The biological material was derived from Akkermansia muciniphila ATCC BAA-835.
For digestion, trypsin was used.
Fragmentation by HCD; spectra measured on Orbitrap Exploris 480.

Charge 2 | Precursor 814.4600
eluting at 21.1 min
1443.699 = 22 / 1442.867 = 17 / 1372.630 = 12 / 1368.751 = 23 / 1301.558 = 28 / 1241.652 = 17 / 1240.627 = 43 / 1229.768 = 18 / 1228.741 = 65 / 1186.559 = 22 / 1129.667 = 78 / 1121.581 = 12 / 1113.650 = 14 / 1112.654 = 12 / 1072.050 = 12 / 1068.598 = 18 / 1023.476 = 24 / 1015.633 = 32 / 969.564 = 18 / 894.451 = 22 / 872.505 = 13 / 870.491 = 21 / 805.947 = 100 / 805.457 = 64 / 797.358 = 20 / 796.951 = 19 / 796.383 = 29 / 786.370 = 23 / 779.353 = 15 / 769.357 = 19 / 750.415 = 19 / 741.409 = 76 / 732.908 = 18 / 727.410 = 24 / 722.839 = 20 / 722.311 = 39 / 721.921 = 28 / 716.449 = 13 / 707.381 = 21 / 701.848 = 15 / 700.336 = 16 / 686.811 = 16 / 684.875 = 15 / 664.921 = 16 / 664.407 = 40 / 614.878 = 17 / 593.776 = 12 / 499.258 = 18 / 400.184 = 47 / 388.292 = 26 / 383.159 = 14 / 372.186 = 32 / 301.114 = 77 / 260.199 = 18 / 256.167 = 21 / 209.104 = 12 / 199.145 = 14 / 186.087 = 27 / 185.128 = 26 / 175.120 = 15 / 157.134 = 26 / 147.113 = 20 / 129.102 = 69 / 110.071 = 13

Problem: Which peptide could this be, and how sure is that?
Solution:
1) GQDVVNSIVRGDKIK (99%)

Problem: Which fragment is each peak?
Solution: y1 (147.113) | y2 (260.199) | y3 (388.292) | y6 (716.449) | y9 (1015.633) | y10 (1129.667) | y11 (1228.741) | y11^2+ (614.878) | y12^2+ (664.407) | y13^2+ (721.921) | b2 (186.087) | b3 (301.114) | b4 (400.184) | b5 (499.258) | b7 (700.336) | b10 (1068.598) | b12 (1240.627) | b13^2+ (684.875) | b14^2+ (741.409) | y1-H2O (129.102) | y10-NH3 (1112.654) | b4-NH3 (383.159) | b8-NH3 (796.383) | b9-H2O (894.451) | b14-NH3^2+ (732.908) | a4 (372.186) | prec-H2O^2+ (805.457) | prec-NH3^2+ (805.947) | int VV (199.145) | y10-NH3 M+1 (1113.650)

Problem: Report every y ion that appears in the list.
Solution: y1, y2, y3, y6, y9, y10, y11, y12 and y13.